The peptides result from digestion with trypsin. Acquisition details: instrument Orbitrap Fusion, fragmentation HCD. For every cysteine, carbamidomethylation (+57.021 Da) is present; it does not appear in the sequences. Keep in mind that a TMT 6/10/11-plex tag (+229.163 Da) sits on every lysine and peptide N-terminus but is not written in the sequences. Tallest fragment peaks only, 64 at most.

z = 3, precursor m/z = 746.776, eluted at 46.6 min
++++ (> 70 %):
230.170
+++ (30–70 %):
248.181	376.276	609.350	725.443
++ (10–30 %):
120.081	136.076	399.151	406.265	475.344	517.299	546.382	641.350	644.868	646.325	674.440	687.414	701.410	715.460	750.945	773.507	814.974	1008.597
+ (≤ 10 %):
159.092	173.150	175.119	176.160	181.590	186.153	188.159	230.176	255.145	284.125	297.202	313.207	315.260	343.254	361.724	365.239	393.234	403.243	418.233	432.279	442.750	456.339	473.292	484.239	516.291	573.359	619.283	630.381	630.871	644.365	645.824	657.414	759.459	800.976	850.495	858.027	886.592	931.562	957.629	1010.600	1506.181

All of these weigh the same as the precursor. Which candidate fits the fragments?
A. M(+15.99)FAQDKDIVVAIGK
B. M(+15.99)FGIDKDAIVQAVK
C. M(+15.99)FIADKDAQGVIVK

Best fit: B

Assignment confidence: confident
Marked peaks: immonium F at 120.08 | tag ion at 230.17 | y1+ at 376.28 | y2+ at 475.34 | b3-CH4SO+ at 517.30 | y3+ at 546.38 | b4-CH4SO+ at 630.38 | b7++ at 641.35 | y4-NH3+ at 657.41 | y4+ at 674.44 | y9++ at 715.46 | precursor-CH4SO+++ at 725.44 | y5+ at 773.51 | y12++ at 858.03 | y6+ at 886.59 | y13++ at 931.56 | y7+ at 957.63